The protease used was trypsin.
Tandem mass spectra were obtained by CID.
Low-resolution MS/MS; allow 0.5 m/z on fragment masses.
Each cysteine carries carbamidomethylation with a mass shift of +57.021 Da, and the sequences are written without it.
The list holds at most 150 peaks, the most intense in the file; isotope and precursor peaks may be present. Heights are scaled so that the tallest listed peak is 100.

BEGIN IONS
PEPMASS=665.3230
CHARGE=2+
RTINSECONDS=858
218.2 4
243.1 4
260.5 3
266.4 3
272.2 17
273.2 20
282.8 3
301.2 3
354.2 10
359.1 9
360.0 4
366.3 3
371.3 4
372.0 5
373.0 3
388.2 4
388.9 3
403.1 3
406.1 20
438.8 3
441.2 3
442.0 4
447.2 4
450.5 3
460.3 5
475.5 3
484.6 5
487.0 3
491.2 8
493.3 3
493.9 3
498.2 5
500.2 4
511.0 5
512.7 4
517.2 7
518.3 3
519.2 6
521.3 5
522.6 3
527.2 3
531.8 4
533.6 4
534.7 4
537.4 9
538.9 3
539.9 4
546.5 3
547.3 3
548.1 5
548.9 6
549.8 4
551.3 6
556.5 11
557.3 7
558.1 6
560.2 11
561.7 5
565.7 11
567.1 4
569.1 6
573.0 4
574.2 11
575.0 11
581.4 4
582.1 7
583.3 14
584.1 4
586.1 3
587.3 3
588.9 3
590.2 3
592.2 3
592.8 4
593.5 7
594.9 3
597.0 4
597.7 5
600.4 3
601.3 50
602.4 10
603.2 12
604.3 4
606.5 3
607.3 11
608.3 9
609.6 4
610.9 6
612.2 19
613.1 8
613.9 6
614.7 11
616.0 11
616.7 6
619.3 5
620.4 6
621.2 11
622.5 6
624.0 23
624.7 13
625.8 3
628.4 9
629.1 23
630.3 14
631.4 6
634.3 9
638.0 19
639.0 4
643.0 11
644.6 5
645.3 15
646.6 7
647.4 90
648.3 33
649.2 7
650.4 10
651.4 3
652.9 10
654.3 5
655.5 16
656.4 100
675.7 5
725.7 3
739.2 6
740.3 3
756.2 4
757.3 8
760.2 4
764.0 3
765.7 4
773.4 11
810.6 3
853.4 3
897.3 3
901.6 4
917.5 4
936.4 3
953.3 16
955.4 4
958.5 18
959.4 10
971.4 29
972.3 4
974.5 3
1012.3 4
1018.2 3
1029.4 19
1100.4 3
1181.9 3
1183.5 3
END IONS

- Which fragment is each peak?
  359.1	y3 +PDK
460.3	y4 +T
517.2	y5 +G
574.2	y6 +G
645.3	y7 +A
773.4	y8 +Q
958.5	y10 +GQ
1029.4	y11 +A
601.3	y13++ +AT
301.2	b4
971.4	b12
354.2	b5-H2O
853.4	b11-NH3
273.2	a4
656.4	prec-H2O++
518.3	y5 isotope
959.4	y10 isotope
972.3	b12 isotope

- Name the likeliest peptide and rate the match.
  GAATAGQQAGGTPDK
Est. probability: 99%
Close rivals: none

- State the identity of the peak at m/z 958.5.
  Identity of m/z 958.5: y10 - the last 10 residues (GQQAGGTPDK), charge 1+.

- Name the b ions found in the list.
  b4 and b12.